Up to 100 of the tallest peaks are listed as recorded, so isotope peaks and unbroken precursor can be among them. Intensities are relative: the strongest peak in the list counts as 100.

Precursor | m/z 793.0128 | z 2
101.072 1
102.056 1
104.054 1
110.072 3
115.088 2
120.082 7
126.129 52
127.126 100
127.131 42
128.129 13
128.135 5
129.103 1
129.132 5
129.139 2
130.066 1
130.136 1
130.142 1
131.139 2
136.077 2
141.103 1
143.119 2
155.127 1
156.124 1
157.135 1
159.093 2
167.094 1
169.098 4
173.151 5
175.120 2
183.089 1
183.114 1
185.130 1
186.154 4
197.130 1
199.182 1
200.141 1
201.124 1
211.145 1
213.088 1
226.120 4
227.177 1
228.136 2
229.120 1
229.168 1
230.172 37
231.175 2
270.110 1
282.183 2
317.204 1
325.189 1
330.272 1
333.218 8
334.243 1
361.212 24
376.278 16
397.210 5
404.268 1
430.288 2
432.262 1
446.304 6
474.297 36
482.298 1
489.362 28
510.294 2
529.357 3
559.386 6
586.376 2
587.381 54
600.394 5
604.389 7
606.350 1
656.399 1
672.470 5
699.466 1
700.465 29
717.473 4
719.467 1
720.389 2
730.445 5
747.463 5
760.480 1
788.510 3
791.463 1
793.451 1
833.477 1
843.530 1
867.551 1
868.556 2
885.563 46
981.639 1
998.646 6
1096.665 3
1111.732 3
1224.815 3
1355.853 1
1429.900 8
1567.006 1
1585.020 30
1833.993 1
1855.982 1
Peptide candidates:
1. [+229.1629]-MLLIPAIDLK[+229.1629] (0.99)
Mods: a TMT 6/10/11-plex tag on the N-terminus and a TMT 6/10/11-plex tag on K10
Chemical formula: C69[13C]8H135N13[15N]2O17S
Theoretical neutral mass: 1584.0090 Da
Mass error: +1.3 ppm
Intensity explained: 87%
Species: Cupriavidus necator
Explained peaks:
104.054,imm(M)
126.129,reporter
127.126,reporter
127.131,reporter
128.129,reporter
128.135,reporter
129.132,reporter
129.139,reporter
130.136,reporter
130.142,reporter
131.139,reporter
141.103,internal-PA-CO
157.135,internal-AI-CO
169.098,internal-PA
185.130,internal-AI
199.182,internal-LL-CO
201.124,internal-ID-CO
211.145,internal-IP
227.177,internal-LL
229.120,internal-ID
230.172,tag ion
231.175,tag ion isotope
282.183,internal-IPA
333.218,a1+
361.212,b1+
376.278,y1+
397.210,internal-PAID
446.304,a2+
474.297,b2+
489.362,y2+
510.294,internal-PAIDL
559.386,a3+
586.376,y3-H2O+
587.381,b3+
604.389,y3+
672.470,a4+
699.466,y4-H2O+
700.465,b4+
717.473,y4+
788.510,y5+
867.551,y6-H2O+
868.556,b6+
885.563,y6+
981.639,b7+
998.646,y7+
1096.665,b8+
1111.732,y8+
1224.815,y9+
1585.020,parent+

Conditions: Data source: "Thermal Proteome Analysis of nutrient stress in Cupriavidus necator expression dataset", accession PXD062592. Organism: Cupriavidus necator H16. Recorded for this sample: strain: H16; material: cells. enzyme=trypsin. Measured on Q Exactive. The peak lists were processed by MaxQuant, which moves fragments of known charge to their 1+ m/z.